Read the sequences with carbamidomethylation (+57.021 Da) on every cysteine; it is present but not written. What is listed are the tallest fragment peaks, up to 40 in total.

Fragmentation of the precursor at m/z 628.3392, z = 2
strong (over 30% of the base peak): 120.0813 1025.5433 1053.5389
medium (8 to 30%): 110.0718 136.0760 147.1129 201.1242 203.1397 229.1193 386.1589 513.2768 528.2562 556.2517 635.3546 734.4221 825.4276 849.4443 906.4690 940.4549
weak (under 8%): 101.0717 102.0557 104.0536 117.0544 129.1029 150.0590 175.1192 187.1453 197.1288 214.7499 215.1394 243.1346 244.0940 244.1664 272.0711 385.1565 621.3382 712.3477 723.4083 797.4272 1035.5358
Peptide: IDLGVHVDGFIA, near certain
Chemical formula: C58H90N14O17 | Theoretical neutral mass: 1254.6608 Da | Intensity explained: 60% | Bond coverage: 6 of 11 | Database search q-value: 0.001 | Precursor neutral mass: 1254.664 Da | Residues whose order the peaks leave open: I1-D2, L3-H6, I11-A12
Peak assignments: 110.07 imm H, 120.08 imm F, 201.12 a2, 203.14 y2, 229.12 b2, 635.35 b6, 734.42 b7, 849.44 b8, 906.47 b9, 1025.54 a10, 1035.54 b10-H2O, 1053.54 b10

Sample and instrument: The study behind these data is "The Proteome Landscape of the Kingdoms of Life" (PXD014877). Proteins were digested with trypsin. The peptide ions were fragmented by HCD; the mass spectrometer was Q Exactive.